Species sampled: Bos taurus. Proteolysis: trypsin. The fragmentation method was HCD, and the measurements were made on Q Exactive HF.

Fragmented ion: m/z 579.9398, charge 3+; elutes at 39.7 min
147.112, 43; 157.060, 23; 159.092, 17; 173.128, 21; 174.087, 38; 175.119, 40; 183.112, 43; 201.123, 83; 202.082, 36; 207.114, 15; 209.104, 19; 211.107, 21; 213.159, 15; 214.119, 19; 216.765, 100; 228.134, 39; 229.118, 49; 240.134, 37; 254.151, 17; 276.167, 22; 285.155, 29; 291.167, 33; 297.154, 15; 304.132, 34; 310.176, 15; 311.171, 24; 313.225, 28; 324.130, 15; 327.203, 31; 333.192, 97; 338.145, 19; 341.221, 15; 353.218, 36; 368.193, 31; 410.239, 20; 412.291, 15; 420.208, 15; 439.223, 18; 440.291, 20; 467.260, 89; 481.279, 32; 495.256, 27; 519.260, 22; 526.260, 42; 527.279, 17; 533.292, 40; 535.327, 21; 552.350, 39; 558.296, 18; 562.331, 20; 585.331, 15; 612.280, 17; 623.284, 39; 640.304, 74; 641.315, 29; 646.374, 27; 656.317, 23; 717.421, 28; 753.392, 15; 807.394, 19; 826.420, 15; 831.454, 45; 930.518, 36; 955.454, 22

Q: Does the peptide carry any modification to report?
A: No reportable modification.

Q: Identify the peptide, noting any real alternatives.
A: NSIEAHMEAVHADWK
Reliability: very strong

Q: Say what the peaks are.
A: 333.192 is y(2), 147.112 is y(1), 174.087 is a(2), 202.082 is b(2), 656.317 is y(5), 955.454 is y(8), 519.260 is y(4), 159.092 is immonium W, 612.280 is y(10) 2+, 826.420 is y(7), 297.154 is b(3)-H2O
Likely also present: EVVNAIIESGK (2+), giving 229.118 is b(2), 291.167 is y(3), 420.208 is y(4), 533.292 is y(5), 646.374 is y(6), 831.454 is y(8)